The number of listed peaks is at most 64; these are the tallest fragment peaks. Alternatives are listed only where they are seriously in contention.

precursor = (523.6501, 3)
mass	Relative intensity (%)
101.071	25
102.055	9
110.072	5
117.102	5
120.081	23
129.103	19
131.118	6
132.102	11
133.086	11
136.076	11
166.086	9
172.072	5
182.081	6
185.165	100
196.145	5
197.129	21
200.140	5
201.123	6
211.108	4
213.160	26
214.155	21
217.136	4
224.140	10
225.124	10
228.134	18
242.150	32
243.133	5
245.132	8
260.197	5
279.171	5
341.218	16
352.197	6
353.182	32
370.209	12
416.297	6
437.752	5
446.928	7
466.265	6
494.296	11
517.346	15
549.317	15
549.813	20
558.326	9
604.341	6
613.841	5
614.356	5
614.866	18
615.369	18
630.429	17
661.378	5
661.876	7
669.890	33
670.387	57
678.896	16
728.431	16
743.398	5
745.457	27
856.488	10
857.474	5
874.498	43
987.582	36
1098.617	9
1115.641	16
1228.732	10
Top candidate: IVQLQIEDLTRKL (99%)
Mods: none; Chemical formula: C70H125N19O21; Calculated mass: 1567.9297 Da; Error: -0.8 ppm; Bonds covered: 12 of 12; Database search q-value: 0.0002; Species: Homo sapiens; Residues the ladder does not order: none
Interpreted peaks:
y1+	132.102
y2+	260.197
y3+	416.297
y4+	517.346
y5+	630.429
y6+	745.457
y7+	874.498
y7++	437.752
y8+	987.582
y8++	494.296
y9+	1115.641
y9++	558.326
y10+	1228.732
y10++	614.866
y11++	678.896
y12++	728.431
b2+	213.160
b3+	341.218
y3-NH3++	200.140
y7-H2O+	856.488
y7-NH3+	857.474
y9-NH3+	1098.617
y9-H2O++	549.317
y9-NH3++	549.813
y11-H2O++	669.890
y11-NH3++	670.387
a2+	185.165
QL-CO internal	214.155
IE-H2O internal	225.124
VQ internal	228.134
QL internal	242.150
IE internal	243.133
QLQ internal	370.209
Q immonium	101.071
E immonium	102.055
y10++ M+1	615.369

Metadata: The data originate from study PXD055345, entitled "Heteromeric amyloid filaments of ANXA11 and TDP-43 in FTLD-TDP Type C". In terms of species, the sample is from Homo sapiens. The protease here was chymotrypsin. The spectra come from Q Exactive Plus, and fragmentation was by HCD.